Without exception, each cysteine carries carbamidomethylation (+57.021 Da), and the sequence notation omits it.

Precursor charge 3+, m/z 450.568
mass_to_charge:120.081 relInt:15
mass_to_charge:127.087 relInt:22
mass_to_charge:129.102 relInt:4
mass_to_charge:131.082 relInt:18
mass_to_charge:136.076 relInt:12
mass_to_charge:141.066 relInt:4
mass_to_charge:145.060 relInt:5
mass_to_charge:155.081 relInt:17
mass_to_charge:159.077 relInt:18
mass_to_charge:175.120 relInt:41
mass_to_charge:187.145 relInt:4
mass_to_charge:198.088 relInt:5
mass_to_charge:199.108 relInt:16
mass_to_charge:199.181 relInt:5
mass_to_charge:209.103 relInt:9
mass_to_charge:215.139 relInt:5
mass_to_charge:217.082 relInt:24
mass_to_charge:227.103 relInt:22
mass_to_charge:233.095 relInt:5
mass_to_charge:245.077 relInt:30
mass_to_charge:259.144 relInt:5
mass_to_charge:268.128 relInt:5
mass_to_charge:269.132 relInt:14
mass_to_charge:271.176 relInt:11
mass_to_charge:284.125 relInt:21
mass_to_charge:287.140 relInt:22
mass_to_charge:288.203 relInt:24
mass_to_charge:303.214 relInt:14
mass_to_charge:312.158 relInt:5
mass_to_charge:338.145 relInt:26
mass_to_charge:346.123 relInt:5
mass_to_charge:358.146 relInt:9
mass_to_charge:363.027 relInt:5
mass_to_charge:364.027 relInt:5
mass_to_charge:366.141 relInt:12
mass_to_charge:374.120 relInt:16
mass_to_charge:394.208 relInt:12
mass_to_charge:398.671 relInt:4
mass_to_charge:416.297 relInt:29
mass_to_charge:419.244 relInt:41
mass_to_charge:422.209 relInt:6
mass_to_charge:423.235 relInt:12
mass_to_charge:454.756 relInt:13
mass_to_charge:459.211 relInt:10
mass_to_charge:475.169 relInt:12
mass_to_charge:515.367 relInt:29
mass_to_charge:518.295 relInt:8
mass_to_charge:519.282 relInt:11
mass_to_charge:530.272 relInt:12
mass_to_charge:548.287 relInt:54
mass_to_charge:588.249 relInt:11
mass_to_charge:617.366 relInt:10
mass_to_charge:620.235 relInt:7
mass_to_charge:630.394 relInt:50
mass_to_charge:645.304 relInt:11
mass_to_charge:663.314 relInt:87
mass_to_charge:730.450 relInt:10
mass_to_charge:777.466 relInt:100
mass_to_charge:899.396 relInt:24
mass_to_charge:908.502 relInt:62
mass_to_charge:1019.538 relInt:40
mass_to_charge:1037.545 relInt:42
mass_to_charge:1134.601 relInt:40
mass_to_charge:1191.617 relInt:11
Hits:
#1 ASGPEMFDVIKR	confident, 99%
Molecular formula: C59H96N16O18S
Identified fragments:
* 120.081 = imm F
* 127.087 = internal GP-CO
* 131.082 = a2
* 141.066 = b2-H2O
* 145.060 = internal SG
* 155.081 = internal GP
* 159.077 = b2
* 175.120 = y1
* 198.088 = b3-H2O
* 199.108 = internal PE-CO
* 227.103 = internal PE
* 284.125 = internal GPE
* 303.214 = y2
* 358.146 = internal PEM
* 416.297 = y3
* 454.756 = y7++
* 515.367 = y4
* 519.282 = y8++
* 620.235 = internal PEMFD
* 630.394 = y5
* 777.466 = y6
* 908.502 = y7
* 1019.538 = y8-H2O
* 1037.545 = y8
* 1134.601 = y9
* 1191.617 = y10

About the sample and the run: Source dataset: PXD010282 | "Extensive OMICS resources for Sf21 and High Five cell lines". The study's record names Spodoptera frugiperda and Trichoplusia ni. Sample conditions: strain: High Five; material: cells; extract: tryptic peptides, high pH reversed-phase prefractionated; method: MaxQuant Andromeda peak list, HCD FTMS. Cleaved with trypsin. Note that fragments of known charge are reported as if singly charged.